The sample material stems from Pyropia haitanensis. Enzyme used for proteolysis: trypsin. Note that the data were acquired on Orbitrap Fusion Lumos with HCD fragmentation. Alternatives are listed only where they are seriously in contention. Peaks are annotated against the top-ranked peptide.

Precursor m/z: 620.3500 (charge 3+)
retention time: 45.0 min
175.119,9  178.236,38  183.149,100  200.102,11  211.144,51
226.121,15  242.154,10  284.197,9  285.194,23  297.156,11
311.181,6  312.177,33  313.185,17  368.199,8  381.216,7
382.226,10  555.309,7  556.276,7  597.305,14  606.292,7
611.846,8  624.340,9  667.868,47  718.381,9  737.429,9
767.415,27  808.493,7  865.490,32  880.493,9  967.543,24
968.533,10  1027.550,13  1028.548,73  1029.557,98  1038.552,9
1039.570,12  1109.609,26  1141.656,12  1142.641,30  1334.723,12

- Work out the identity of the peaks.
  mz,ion
175.119,y1
312.177,y2
597.305,y5
767.415,y7
880.493,y8
967.543,y9
1038.552,y10
1109.609,y11
555.309,y11^2
1334.723,y13
667.868,y13^2
200.102,b3
313.185,b4
285.194,a4
284.197,int. GIL
297.156,int. PQA

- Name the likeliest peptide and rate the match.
  AAGILVPQAASIGIAVDHR (0.90)